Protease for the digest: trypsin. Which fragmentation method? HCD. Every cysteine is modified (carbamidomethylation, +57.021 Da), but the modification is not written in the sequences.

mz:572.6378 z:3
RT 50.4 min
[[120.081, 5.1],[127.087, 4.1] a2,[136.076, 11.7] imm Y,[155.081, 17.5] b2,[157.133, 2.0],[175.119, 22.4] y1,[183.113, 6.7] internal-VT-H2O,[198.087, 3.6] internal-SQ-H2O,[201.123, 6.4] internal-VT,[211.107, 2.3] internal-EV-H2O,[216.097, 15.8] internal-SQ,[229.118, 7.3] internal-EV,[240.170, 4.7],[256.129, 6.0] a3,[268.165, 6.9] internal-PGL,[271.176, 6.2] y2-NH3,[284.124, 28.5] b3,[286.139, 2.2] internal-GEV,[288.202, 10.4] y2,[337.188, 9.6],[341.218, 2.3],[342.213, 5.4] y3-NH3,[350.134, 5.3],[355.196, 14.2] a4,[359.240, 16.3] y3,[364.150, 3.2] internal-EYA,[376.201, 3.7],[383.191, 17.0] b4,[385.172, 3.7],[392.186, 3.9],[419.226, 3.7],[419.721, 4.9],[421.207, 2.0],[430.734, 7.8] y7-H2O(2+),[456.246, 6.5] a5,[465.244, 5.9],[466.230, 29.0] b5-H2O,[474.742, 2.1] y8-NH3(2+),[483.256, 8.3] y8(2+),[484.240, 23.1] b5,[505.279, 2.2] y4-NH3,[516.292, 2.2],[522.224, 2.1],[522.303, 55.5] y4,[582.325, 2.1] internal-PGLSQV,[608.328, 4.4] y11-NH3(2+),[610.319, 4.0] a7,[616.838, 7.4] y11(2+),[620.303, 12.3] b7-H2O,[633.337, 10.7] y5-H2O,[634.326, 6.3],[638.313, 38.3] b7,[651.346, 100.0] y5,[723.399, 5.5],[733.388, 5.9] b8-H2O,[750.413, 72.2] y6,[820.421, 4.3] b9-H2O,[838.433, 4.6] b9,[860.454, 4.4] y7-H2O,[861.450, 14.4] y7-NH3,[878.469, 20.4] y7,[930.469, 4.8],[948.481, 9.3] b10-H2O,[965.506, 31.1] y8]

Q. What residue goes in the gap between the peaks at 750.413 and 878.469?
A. Measured gap 128.056 versus residue mass 128.059: a match to glutamine (Q).

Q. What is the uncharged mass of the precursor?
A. That works out to 1714.892 Da: (m/z − 1.00728) × 3.

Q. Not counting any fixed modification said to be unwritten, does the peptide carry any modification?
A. No reportable modification.

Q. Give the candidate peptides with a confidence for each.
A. PGEVTPGLSQVEYALR
Confidence: 99%